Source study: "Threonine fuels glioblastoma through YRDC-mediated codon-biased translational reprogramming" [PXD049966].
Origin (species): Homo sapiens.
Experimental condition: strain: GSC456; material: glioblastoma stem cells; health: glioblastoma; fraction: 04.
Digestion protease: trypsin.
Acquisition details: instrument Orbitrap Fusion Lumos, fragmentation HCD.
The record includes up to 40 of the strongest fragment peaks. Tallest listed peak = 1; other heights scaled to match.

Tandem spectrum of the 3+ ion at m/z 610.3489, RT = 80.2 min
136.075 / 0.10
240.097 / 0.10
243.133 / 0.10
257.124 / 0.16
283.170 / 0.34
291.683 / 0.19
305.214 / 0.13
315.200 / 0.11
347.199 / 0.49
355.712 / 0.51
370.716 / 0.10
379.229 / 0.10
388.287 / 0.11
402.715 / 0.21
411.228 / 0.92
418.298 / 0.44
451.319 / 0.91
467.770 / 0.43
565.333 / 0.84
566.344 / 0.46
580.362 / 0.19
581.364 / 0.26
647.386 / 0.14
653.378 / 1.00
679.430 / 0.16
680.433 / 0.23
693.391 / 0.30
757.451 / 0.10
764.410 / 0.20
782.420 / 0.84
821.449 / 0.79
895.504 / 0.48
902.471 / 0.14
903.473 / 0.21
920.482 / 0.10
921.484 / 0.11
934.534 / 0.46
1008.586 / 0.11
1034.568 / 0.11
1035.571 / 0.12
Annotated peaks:
  451.319 y1+ +K[TMTpro]
  566.344 y2+ +D
  653.378 y3+ +S
  782.420 y4+ +E
  895.504 y5+ +L
  1008.586 y6+ +L
  418.298 b1+ +[TMTpro]-L
  565.333 b2+ +M[Oxidation]
  693.391 b3+ +Q
  821.449 b4+ +Q
  934.534 b5+ +L
  764.410 y4-H2O+
  757.451 b4-CH4SO+
  243.133 int. LE
  257.124 int. QQ
  305.214 cleaved tag
Ranked matches:
  [TMTpro]-LM[Oxidation]QQLLESDK[TMTpro]: very high, 99%
Modified residues: a TMTpro tag on the N-terminus, oxidation on M2 and a TMTpro tag on K10
Chemical formula: C67[13C]14H139N15[15N]4O25S
Protein's organism: Homo sapiens
Measured neutral mass: 1828.025 Da